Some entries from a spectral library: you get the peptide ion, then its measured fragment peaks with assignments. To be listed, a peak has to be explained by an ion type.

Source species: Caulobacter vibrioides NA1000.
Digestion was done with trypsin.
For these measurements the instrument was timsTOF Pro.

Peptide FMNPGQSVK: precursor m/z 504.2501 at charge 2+
251.118	5 "a2"
279.116	10 "b2"
365.194	4 "y7^2+"
370.169	5 "internal PGQS"
393.157	5 "b3"
518.295	13 "y5"
615.344	100 "y6"
729.386	72 "y7"
860.428	14 "y8"
1007.500	19 "p"
How sure: very strong, 98%

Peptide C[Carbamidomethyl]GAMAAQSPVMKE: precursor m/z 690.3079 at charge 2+
289.090	11 "b3"
407.196	18 "y3"
420.130	8 "b4"
603.317	22 "y5"
672.333	7 "y6-H2O"
818.400	7 "y7"
889.450	34 "y8"
960.463	8 "y9"
973.418	13 "b10"
1104.453	20 "b11"
1379.606	100 "p"
How sure: very strong, 99%

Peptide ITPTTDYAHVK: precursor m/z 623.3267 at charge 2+
507.263	10 "y9-H2O^2+"
566.789	8 "y10^2+"
732.372	16 "y6"
833.421	33 "y7"
934.475	36 "y8"
1031.526	100 "y9"
How sure: very strong, 99%

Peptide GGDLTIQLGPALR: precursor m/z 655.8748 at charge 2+
426.195	21 "b5-H2O"
444.209	23 "b5"
456.291	19 "y4"
513.311	100 "y5"
539.280	26 "b6-H2O"
557.288	13 "b6"
626.395	62 "y6"
685.350	9 "b7"
754.454	80 "y7"
770.435	6 "a8"
798.434	9 "b8"
855.451	7 "b9"
867.537	56 "y8"
968.588	34 "y9"
How sure: very strong, 99%

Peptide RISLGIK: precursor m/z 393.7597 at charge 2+
242.197	2 "a2"
253.162	2 "b2-NH3"
260.197	1 "y2"
329.228	4 "a3"
339.211	6 "b3-H2O"
357.223	16 "b3"
385.254	2 "p-NH3^2+"
430.301	1 "y4"
442.311	25 "a4"
453.281	3 "b4-NH3"
470.307	17 "b4"
499.332	29 "a5"
509.320	6 "b5-H2O"
510.303	11 "b5-NH3"
517.335	1 "y5"
527.328	100 "b5"
612.417	98 "a6"
630.414	2 "y6"
640.410	17 "b6"
786.517	16 "p"
How sure: very strong, 99%